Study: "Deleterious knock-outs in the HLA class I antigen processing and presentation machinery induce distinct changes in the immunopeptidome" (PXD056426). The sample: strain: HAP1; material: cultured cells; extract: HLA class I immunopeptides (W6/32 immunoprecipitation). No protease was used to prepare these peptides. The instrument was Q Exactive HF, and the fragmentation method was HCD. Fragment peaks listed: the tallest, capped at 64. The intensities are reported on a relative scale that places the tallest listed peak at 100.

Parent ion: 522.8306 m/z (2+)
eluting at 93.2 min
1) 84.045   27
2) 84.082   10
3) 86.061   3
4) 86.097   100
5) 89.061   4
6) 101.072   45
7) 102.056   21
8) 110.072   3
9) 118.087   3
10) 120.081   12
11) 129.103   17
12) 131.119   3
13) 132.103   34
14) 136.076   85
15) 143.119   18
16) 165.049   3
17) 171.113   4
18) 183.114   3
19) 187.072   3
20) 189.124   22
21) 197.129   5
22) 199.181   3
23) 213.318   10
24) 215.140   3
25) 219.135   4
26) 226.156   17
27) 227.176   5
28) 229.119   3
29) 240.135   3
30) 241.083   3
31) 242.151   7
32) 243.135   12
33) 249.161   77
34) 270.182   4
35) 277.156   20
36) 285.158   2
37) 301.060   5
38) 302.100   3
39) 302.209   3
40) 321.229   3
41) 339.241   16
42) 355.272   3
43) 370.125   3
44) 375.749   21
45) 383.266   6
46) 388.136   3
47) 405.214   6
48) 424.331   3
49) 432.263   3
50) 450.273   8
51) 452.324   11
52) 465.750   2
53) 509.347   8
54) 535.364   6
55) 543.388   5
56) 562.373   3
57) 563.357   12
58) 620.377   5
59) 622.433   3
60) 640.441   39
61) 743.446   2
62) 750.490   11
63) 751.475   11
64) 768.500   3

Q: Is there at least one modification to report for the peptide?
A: No, none to report.

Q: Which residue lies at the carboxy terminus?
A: Leucine or isoleucine, L/I.

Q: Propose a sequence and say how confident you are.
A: YLQPKLLGI, probability 99%

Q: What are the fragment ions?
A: immonium Q-NH3 84.05; immonium K-NH3 84.08; immonium L/I 86.10; immonium Q 101.07; y1 132.10; immonium Y 136.08; y2-H2O 171.11; y2 189.12; int. LL-CO 199.18; int. PK 226.16; int. LL 227.18; int. LQ 242.15; a2 249.16; b2 277.16; y3 302.21; int. PKL 339.24; int. KLL 355.27; b3 405.21; int. PKLL 452.32; int. PKLLG 509.35; y5 543.39; y6 640.44; b6 743.45; y7-NH3 751.48; y7 768.50